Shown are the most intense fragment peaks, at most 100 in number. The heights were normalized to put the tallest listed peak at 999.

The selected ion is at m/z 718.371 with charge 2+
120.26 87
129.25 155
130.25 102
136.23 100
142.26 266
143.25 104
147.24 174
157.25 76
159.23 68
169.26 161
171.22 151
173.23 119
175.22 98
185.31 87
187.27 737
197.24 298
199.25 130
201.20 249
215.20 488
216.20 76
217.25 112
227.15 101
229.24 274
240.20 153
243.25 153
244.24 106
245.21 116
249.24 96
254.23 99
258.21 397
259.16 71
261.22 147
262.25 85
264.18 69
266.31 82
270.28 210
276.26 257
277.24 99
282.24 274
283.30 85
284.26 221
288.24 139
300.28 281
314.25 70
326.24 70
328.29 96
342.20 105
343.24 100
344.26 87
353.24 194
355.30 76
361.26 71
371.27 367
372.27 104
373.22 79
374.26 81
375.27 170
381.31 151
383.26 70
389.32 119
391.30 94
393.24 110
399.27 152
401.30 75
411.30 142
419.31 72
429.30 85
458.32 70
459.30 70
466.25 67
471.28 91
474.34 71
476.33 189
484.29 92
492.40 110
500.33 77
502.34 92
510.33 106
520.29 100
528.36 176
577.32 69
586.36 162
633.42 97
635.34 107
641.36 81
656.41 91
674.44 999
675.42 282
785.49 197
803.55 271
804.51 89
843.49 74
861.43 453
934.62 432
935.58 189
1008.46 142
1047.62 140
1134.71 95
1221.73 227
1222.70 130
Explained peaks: 147.24 = y1 | 276.26 = y2 | 375.27 = y3 | 476.33 = y4 | 577.32 = y5 | 674.44 = y6 | 803.55 = y7 | 934.62 = y8 | 1047.62 = y9 | 1134.71 = y10 | 1221.73 = y11 | 215.20 = b2 | 389.32 = b4 | 502.34 = b5 | 633.42 = b6 | 129.25 = y1-H2O | 258.21 = y2-H2O | 458.32 = y4-H2O | 785.49 = y7-H2O | 197.24 = b2-H2O | 284.26 = b3-H2O | 371.27 = b4-H2O | 484.29 = b5-H2O | 187.27 = a2 | 361.26 = a4 | 474.34 = a5 | 372.27 = b4-H2O M+1 | 675.42 = y6 M+1 | 804.51 = y7 M+1 | 935.58 = y8 M+1 | 1222.70 = y11 M+1
Leading candidate: ITSSLMEPTTVEK (0.99)
Mods: none
Calculated mass: 1434.7276 Da
Bond coverage: 11 of 12
Residues whose order the peaks leave open: I1-T2

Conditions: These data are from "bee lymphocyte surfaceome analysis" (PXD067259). In terms of species, the sample is from Apis mellifera. The study maps the cell surface proteome (surfaceome) of honey bee hemocytes to catalogue proteins that mediate immune cell interactions. Hemocytes were shaved with trypsin to release surface peptides, which were analysed by shotgun proteomics alongside transcriptomics. Sample conditions: material: hemocytes; extract: cell-surface tryptic shaving peptides. Digestion enzyme: trypsin. Data were collected with HCD fragmentation on Orbitrap Exploris 240. Low-resolution MS/MS; allow 0.5 m/z on fragment masses.